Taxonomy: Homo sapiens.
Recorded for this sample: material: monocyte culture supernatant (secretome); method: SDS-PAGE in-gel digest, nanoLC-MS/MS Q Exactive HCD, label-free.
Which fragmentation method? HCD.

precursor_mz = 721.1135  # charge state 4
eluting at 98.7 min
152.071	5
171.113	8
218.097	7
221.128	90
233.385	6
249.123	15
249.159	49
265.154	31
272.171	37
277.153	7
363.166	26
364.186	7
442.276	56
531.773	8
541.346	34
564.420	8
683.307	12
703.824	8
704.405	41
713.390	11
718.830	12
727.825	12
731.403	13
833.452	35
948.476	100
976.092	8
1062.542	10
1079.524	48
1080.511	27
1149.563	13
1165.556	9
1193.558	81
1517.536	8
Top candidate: HKN(+0.98)GHLSFKYVKTFNMDEYVGLPR
Confidence in the match: 85%
Runners-up: -
Modifications: deamidation on N3 | Formula: C132H197N35O36S | Precursor mass error: -4.6 ppm | Explained intensity: 71% | Backbone bonds with an ion: 8 of 23 | Protein match: Glucosamine-6-phosphate deaminase 2 (GNPDA2, Q8TDQ7) | Taxon: Homo sapiens | Stretches of unproven order: H1-F14, G21-L22, P23-R24
Labelled peaks:
mz,ion
272.17,y2 +PR
442.28,y4 +GL
541.35,y5 +V
704.41,y6 +Y
833.45,y7 +E
948.48,y8 +D
1079.52,y9 +M
1193.56,y10 +N
1080.51,b18-H2O(2+)
171.11,GL internal
221.13,TF-CO internal
249.12,TF internal
363.17,TFN internal